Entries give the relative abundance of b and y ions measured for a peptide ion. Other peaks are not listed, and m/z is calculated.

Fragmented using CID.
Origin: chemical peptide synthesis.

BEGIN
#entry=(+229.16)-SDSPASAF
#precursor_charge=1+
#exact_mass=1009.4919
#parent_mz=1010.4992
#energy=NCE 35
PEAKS
317.20:40 = b1, 432.23:240 = b2, 492.25:40 = y5
519.26:999 = b3, 616.31:20 = b4, 687.35:100 = b5
774.38:140 = b6, 845.42:150 = b7
END

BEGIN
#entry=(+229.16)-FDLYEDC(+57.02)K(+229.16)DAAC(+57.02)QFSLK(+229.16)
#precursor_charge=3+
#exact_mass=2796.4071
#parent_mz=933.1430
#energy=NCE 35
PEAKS
376.28:120 = y1, 377.24:30 = b1, 489.36:50 = y2
492.27:270 = b2, 576.39:100 = y3, 577.32:40 = y8^2
605.35:70 = b3, 723.46:120 = y4, 765.39:60 = b8^2
768.41:80 = b4, 813.46:50 = y10^2, 822.90:599 = b9^2
851.52:70 = y5, 858.42:170 = b10^2, 893.47:999 = y11^2
897.46:120 = b5, 950.99:130 = y12^2, 973.96:90 = b12^2
1011.55:170 = y6, 1012.48:470 = b6, 1015.51:70 = y13^2
1037.98:120 = b13^2, 1082.59:90 = y7, 1097.04:180 = y14^2
1111.52:120 = b14^2, 1153.62:819 = y8, 1155.03:180 = b15^2
1172.51:10 = b7, 1211.10:130 = y16^2, 1268.65:70 = y9
1644.80:30 = b9
END

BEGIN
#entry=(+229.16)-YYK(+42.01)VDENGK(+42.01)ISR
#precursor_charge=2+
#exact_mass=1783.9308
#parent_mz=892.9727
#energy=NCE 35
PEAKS
375.24:30 = y3, 393.23:230 = b1, 480.74:20 = y8^2
530.28:10 = y9^2, 545.34:30 = y4, 556.30:170 = b2
592.30:10 = b7^2, 602.36:190 = y5, 615.33:20 = y10^2
620.81:10 = b8^2, 696.86:30 = y11^2, 705.86:20 = b9^2
716.40:320 = y6, 726.40:450 = b3, 762.40:10 = b10^2
805.92:30 = b11^2, 825.47:310 = b4, 845.45:979 = y7
940.50:999 = b5, 960.47:380 = y8, 1059.54:310 = y9
1069.54:230 = b6, 1183.58:90 = b7, 1229.65:250 = y10
1240.60:90 = b8, 1392.71:340 = y11, 1410.71:150 = b9
1523.79:50 = b10, 1610.83:80 = b11
END

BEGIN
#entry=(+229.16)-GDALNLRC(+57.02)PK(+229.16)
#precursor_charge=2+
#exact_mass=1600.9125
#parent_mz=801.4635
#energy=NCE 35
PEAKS
287.19:14 = b1, 376.28:58 = y1, 402.22:159 = b2
451.78:14 = y5^2, 473.33:174 = y2, 485.29:14 = b7^2
565.34:87 = y7^2, 586.34:58 = b4, 600.86:999 = y8^2
613.83:29 = b9^2, 633.36:72 = y3, 658.37:29 = y9^2
700.38:304 = b5, 789.46:87 = y4, 902.54:29 = y5
969.57:58 = b7, 1016.59:29 = y6, 1129.60:72 = b8
1200.71:174 = y8
END

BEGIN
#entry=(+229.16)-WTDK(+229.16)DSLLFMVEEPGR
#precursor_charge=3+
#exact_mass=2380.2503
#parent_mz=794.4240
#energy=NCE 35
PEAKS
329.19:390 = y3, 343.68:80 = y6^2, 416.25:80 = b1
458.24:190 = y4, 495.29:40 = b4^2, 517.30:50 = b2
552.81:999 = b5^2, 587.28:170 = y5, 596.32:210 = b6^2
632.32:539 = b3, 639.33:250 = y11^2, 652.87:500 = b7^2
686.35:180 = y6, 696.85:30 = y12^2, 709.41:739 = b8^2
782.94:240 = b9^2, 817.39:180 = y7, 848.46:529 = b10^2
875.47:909 = y13^2, 898.00:250 = b11^2, 932.99:50 = y14^2
962.52:619 = b12^2, 964.46:320 = y8, 983.51:220 = y15^2
989.58:30 = b4, 1027.04:360 = b13^2, 1075.57:40 = b14^2
1077.54:200 = y9, 1104.08:120 = b15^2, 1104.61:170 = b5
1190.62:50 = y10, 1191.64:30 = b6, 1277.66:310 = y11
1304.73:20 = b7, 1392.68:10 = y12, 1417.81:30 = b8
1564.88:10 = b9
END

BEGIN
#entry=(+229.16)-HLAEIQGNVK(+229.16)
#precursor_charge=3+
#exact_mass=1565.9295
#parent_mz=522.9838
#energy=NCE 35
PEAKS
276.18:10 = b3^2, 295.20:20 = y3^2, 340.70:120 = b4^2
376.28:589 = y1, 387.74:120 = y5^2, 397.24:230 = b5^2
444.28:40 = y6^2, 461.27:679 = b6^2, 475.34:140 = y2
480.31:30 = b2, 489.78:300 = b7^2, 546.80:390 = b8^2
551.35:40 = b3, 589.39:120 = y3, 596.34:999 = b9^2
646.41:370 = y4, 680.39:130 = b4, 774.47:60 = y5
793.48:120 = b5, 921.54:20 = b6
END

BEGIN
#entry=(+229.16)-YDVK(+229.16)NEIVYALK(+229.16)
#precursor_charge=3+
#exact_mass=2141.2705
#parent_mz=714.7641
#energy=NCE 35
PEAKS
376.28:210 = y1, 393.23:50 = b1, 482.80:70 = b4^2
489.36:280 = y2, 508.26:360 = b2, 539.82:200 = b5^2
560.40:300 = y3, 604.34:849 = b6^2, 607.33:30 = b3
660.88:999 = b7^2, 723.46:460 = y4, 768.48:80 = y9^2
791.95:509 = b9^2, 818.02:629 = y10^2, 822.53:390 = y5
827.47:609 = b10^2, 875.53:160 = y11^2, 884.01:100 = b11^2
935.61:180 = y6, 1064.66:30 = y7, 1178.70:30 = y8
1207.67:20 = b6, 1320.76:20 = b7, 1419.82:20 = b8
1582.89:10 = b9
END

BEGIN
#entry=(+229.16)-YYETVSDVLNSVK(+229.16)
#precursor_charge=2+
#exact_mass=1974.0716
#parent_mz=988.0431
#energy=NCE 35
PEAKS
376.28:390 = y1, 393.23:220 = b1, 475.34:140 = y2
556.30:210 = b2, 676.42:20 = y4, 685.34:20 = b3
786.39:30 = b4, 885.46:30 = b5, 888.57:809 = y6
972.49:150 = b6, 1003.60:170 = y7, 1087.51:999 = b7
1090.63:709 = y8, 1186.58:390 = b8, 1189.70:230 = y9
1290.75:420 = y10, 1299.67:270 = b9, 1413.71:160 = b10
1419.79:190 = y11, 1500.74:110 = b11, 1582.85:390 = y12
1599.81:110 = b12
END

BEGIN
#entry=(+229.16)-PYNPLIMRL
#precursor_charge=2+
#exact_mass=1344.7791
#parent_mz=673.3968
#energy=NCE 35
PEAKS
490.29:10 = b2, 532.33:10 = y4, 604.33:80 = b3
607.85:170 = b8^2, 645.41:999 = y5, 742.46:50 = y6
814.47:50 = b5, 856.51:20 = y7, 927.55:50 = b6
1019.57:10 = y8, 1058.59:20 = b7
END

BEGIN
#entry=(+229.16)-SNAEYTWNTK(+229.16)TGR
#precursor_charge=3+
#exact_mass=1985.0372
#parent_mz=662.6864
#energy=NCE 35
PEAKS
317.20:97 = b1, 333.19:64 = y3, 396.25:64 = y5^2
431.25:97 = b2, 453.27:97 = y6^2, 502.28:129 = b3
546.31:193 = y7^2, 596.84:129 = y8^2, 631.32:999 = b4
678.37:967 = y9^2, 690.45:64 = y4, 742.89:129 = y10^2
778.41:193 = y11^2, 791.49:97 = y5, 794.39:258 = b5
827.44:451 = b10^2, 835.43:258 = y12^2, 877.96:193 = b11^2
895.44:419 = b6, 905.54:258 = y6, 906.47:806 = b12^2
1081.52:32 = b7, 1091.62:64 = y7, 1195.56:64 = b8
END